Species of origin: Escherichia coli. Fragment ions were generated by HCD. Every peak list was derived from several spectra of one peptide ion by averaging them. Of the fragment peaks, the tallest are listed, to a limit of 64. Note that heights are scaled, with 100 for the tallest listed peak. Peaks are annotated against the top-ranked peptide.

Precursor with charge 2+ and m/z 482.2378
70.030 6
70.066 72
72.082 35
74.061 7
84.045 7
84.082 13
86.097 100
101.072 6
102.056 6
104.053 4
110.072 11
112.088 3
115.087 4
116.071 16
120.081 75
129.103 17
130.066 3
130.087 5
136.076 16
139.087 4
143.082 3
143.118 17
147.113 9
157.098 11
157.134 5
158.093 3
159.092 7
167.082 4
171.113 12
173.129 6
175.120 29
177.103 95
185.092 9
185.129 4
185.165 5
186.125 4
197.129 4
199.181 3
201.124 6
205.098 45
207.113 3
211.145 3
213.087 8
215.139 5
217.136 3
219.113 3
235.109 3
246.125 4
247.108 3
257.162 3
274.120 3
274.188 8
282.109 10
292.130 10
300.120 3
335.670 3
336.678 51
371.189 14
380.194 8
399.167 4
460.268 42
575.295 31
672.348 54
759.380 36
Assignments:
y1	175.120
y2	274.188
y3	460.268
y4	575.295
y5	672.348
y5++	336.678
y6	759.380
y6++	380.194
b2	205.098
b3	292.130
y1-NH3	158.093
y2-NH3	257.162
y6-H2O++	371.189
b3-H2O	274.120
a2	177.103
internal SP-CO	157.098
internal SP-H2O	167.082
internal SP	185.092
internal FS-CO	207.113
internal PD	213.087
internal FS	235.109
internal SPD-H2O	282.109
internal SPD	300.120
internal PDW	399.167
imm. P	70.066
imm. V	72.082
imm. R-NH3	112.088
imm. F	120.081
imm. W	159.092
Best candidate: GFSPDWVR (prob. 0.99)
PTMs: none
Bond coverage: 6 of 7
Species: Escherichia coli
Order not fixed by the main ion series: G1-F2